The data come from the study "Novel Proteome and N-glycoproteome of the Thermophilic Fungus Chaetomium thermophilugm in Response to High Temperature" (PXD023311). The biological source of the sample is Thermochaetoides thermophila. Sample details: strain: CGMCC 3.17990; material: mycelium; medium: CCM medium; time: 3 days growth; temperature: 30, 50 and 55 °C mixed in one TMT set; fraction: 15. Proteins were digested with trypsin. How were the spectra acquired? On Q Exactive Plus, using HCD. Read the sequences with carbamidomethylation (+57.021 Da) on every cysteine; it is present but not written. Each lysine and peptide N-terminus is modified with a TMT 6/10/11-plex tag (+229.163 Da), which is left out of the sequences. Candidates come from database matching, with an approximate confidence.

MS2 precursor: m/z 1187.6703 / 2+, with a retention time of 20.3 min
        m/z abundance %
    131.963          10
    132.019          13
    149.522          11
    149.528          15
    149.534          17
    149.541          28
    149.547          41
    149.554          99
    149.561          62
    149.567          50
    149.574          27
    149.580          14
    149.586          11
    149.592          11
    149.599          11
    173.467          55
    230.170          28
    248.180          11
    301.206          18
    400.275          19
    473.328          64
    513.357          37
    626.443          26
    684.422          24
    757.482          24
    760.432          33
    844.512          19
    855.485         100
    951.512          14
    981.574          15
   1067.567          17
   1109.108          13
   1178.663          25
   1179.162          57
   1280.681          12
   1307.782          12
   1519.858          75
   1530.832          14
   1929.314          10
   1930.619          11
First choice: AVILMSHLGRPN(deam)GNPNPK (prob. 99%)
Modified residues: deamidation on N12
Precursor mass error: -4.0 ppm
Matched intensity: 55%
Bonds covered: 12 of 17
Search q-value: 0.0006
Protein: Phosphoglycerate kinase (CTHT_0037370, G0S7X8)
Location: 58-75
Organism: Chaetomium thermophilum
Order not fixed by the main ion series: G9-R10, P11-N12, G13-N14, P15-N16, P17-K18
Assigned peaks: 230.170: tag ion | 301.206: b1 | 400.275: b2 | 473.328: y2 | 513.357: b3 | 626.443: b4 | 684.422: y4 | 757.482: b5 | 760.432: b12++ | 844.512: b6 | 855.485: y6 | 951.512: b16++ | 981.574: b7 | 1067.567: y8 | 1178.663: precursor-H2O++ | 1179.162: precursor-NH3++ | 1280.681: y10 | 1307.782: b10 | 1519.858: b12 | 1530.832: y12